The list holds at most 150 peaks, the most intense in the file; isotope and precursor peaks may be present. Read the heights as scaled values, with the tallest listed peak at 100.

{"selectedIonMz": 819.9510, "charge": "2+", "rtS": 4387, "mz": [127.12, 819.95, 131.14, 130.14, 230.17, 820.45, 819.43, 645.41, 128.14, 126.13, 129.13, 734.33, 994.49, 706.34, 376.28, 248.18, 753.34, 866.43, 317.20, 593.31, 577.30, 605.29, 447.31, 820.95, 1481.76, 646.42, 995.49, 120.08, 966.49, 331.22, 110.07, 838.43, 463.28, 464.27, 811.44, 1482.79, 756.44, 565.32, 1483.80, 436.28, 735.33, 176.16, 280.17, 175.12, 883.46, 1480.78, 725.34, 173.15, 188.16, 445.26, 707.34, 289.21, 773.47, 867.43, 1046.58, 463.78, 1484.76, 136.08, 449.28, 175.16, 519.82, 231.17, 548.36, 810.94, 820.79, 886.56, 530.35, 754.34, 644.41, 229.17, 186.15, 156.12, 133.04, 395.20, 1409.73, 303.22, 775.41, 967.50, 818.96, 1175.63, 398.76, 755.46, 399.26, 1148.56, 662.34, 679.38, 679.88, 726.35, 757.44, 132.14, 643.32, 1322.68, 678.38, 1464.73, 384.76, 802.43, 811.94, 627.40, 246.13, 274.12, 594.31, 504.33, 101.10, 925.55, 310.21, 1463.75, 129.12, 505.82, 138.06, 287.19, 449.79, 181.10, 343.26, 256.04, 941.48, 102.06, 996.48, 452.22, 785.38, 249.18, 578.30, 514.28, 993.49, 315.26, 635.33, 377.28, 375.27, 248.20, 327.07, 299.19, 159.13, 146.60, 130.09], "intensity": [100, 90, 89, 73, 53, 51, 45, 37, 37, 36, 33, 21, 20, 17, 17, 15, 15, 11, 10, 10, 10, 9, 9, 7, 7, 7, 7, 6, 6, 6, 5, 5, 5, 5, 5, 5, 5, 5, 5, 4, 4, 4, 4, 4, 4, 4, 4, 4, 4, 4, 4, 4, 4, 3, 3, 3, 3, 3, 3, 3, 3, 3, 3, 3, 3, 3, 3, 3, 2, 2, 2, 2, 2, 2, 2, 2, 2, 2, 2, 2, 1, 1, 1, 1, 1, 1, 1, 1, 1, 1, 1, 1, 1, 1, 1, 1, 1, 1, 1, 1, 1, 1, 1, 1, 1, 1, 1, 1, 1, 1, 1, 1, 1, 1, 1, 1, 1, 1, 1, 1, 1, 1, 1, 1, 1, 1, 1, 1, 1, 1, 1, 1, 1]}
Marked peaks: {"102.06": "immonium E", "120.08": "immonium F", "126.13": "reporter ion", "127.12": "reporter ion", "128.14": "reporter ion", "129.13": "reporter ion", "130.14": "reporter ion", "131.14": "reporter ion", "132.14": "reporter ion iso1", "133.04": "immonium C(cam)", "230.17": "tag ion", "231.17": "tag ion iso1", "246.13": "internal C[+57.0215]L-CO", "274.12": "internal C[+57.0215]L", "289.21": "a1", "317.20": "b1", "376.28": "y1", "377.28": "y1 iso1", "436.28": "a2", "447.31": "y2", "464.27": "b2", "530.35": "y3-H2O", "548.36": "y3", "565.32": "a3", "593.31": "b3", "594.31": "b3 iso1", "627.40": "y4-H2O", "645.41": "y4", "646.42": "y4 iso1", "725.34": "a4", "726.35": "a4 iso1", "753.34": "b4", "754.34": "b4 iso1", "755.46": "y5-H2O", "756.44": "y5-NH3", "757.44": "y5-NH3 iso1", "773.47": "y5", "810.94": "precursor-H2O++", "811.44": "precursor-NH3++", "811.94": "precursor-NH3++ iso1", "819.95": "precursor++", "820.45": "precursor++ iso1", "820.95": "precursor++ iso2", "838.43": "a5", "866.43": "b5", "867.43": "b5 iso1", "886.56": "y6", "966.49": "a6", "967.50": "a6 iso1", "994.49": "b6", "995.49": "b6 iso1", "1046.58": "y7", "1175.63": "y8", "1322.68": "y9"}
Interpretation: [+229.1629]-SFEC[+57.0215]LQPTAK[+229.1629] [99%]
PTMs: a TMT 6/10/11-plex tag on the N-terminus, carbamidomethylation on C4 and a TMT 6/10/11-plex tag on K10
Elemental formula: C67[13C]8H121N15[15N]2O21S
Mass error: +1.3 ppm
Matched intensity: 75%
Bonds covered: 9 of 9
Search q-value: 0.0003
Source protein: Acrosin (CFI, A0ABI7ZBP8)
Location: 107-116
Precursor neutral mass: 1637.887 Da
Residues whose order the peaks leave open: none

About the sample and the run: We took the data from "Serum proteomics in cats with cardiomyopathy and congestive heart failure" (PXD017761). Taxon: Felis catus. The sample: material: serum. The protease here was trypsin. The mass spectrometer used for acquisition was Q Exactive.